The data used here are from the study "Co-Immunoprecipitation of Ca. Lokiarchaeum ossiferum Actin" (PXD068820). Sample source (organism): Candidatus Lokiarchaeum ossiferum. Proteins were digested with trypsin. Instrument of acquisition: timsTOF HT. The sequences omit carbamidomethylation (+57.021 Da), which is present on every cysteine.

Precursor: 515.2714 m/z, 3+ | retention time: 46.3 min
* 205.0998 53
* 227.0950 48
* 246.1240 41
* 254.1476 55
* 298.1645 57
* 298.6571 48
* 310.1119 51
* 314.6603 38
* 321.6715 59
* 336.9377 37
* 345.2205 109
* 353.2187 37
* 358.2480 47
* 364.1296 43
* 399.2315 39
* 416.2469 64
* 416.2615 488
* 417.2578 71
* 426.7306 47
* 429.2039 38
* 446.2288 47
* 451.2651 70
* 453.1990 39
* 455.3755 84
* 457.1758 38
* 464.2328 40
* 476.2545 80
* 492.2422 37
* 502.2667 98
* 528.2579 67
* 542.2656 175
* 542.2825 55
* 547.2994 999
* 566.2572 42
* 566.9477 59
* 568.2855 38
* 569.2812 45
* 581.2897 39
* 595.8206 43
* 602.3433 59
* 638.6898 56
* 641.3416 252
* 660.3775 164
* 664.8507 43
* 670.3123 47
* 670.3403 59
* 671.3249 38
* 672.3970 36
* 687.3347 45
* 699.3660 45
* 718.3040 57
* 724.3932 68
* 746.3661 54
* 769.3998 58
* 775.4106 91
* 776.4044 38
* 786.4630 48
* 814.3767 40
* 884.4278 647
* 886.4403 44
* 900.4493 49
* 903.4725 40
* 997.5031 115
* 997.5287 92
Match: LSHGFVGADLMAVAR (99%)
Modifications: none; Formula: C68H110N20O19S; Theoretical neutral mass: 1542.7977 Da; Precursor error: -3.4 ppm; Explained intensity: 55%; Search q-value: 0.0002; Taxon: Candidatus Lokiarchaeum; Neutral mass: 1542.792 Da
Interpreted peaks: y3 +VAR = 345.2205, y4 +A = 416.2615, y5 +M = 547.2994, y6 +L = 660.3775, y7 +D = 775.4106, y9 +GA = 903.4725, b5 = 542.2656, b6 +V = 641.3416, b8 +GA = 769.3998, b9 +D = 884.4278, b10 +L = 997.5031, y4-NH3 = 399.2315, y9-NH3 = 886.4403